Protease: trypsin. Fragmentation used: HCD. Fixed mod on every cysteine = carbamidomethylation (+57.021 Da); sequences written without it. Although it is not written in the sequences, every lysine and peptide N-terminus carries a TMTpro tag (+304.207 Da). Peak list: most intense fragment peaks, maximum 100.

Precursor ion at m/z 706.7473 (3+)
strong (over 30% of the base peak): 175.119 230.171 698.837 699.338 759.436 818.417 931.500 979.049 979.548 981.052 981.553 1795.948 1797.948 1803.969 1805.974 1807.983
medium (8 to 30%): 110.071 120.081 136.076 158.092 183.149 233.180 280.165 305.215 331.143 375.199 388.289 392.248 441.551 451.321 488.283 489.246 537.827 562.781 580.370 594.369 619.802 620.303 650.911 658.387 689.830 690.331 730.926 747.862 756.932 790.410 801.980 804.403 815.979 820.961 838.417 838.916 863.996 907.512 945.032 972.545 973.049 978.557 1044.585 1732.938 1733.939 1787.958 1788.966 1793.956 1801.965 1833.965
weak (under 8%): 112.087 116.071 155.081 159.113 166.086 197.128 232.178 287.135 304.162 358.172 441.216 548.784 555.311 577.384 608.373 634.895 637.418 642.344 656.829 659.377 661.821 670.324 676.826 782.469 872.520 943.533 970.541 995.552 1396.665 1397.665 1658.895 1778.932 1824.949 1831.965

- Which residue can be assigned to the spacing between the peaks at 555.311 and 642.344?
  The interval measures 87.033 and matches serine (S), residue mass 87.032.

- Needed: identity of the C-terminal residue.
  R, arginine.

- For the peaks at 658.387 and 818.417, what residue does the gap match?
  The distance between the peaks is 160.030, which fits the residue mass of cysteine (C) with carbamidomethylation, 160.031.

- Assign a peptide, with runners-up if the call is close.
  1. SYSKLLCGLLAER (99%)

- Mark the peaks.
  112.087 is imm R-NH3 | 136.076 is imm Y | 158.092 is y1-NH3 | 175.119 is y1 | 287.135 is y2-NH3 | 304.162 is y2 | 305.215 is tag ion | 331.143 is int. LCG | 358.172 is y3-NH3 | 375.199 is y3 | 392.248 is b1 | 488.283 is y4 | 537.827 is b4²⁺ | 555.311 is b2 | 594.369 is b5²⁺ | 642.344 is b3 | 650.911 is b6²⁺ | 658.387 is y6 | 730.926 is b7²⁺ | 759.436 is b8²⁺ | 782.469 is y11²⁺ | 815.979 is b9²⁺ | 818.417 is y7 | 863.996 is y12²⁺ | 872.520 is b10²⁺ | 931.500 is y8 | 1044.585 is y9

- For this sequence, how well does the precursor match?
  The mass error is +1.7 ppm, as the calculated m/z is 706.7461.

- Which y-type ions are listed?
  y1, y2, y3, y4, y6, y7, y8, y9, y11 and y12.